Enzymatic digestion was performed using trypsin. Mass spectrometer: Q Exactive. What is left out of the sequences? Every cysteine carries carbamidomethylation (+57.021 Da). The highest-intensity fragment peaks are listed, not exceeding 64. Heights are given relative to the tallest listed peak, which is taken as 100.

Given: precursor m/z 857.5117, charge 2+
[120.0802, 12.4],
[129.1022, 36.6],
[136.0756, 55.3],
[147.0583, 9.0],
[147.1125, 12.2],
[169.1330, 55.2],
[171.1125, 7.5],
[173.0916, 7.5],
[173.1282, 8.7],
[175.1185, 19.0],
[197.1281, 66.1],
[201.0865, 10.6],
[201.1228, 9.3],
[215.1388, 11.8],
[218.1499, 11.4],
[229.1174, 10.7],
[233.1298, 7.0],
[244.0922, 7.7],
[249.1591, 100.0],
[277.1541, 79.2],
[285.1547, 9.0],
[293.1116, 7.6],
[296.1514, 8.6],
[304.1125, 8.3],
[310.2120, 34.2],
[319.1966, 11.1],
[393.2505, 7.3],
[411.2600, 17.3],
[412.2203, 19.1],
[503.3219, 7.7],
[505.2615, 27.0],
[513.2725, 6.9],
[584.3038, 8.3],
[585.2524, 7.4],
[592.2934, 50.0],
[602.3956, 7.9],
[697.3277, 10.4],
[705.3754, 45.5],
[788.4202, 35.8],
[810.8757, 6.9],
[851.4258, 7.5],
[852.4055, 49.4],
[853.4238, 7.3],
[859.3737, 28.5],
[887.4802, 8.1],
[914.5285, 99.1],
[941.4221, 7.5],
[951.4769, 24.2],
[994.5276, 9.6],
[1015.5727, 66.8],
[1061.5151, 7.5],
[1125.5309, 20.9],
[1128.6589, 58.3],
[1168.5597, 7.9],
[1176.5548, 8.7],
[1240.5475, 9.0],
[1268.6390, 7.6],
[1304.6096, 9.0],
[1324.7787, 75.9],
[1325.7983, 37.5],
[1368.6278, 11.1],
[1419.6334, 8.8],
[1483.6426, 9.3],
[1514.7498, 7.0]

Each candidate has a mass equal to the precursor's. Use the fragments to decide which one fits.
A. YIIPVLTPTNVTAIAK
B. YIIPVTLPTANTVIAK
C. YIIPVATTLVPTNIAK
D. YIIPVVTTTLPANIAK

A (YIIPVLTPTNVTAIAK). b and y ions matched: 8 for A, 6 for B, 5 for C and 5 for D.

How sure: confident, 99%
Matched peaks: y1-H2O 129.1022; imm Y 136.0756; y1 147.1125; y2-NH3 201.1228; y2 218.1499; a2 249.1591; b2 277.1541; IPV internal 310.2120; PVLT internal 411.2600; PTNV internal 412.2203; y5 503.3219; PTNVTA internal 584.3038; y9 914.5285; y10 1015.5727; y11 1128.6589; y13 1324.7787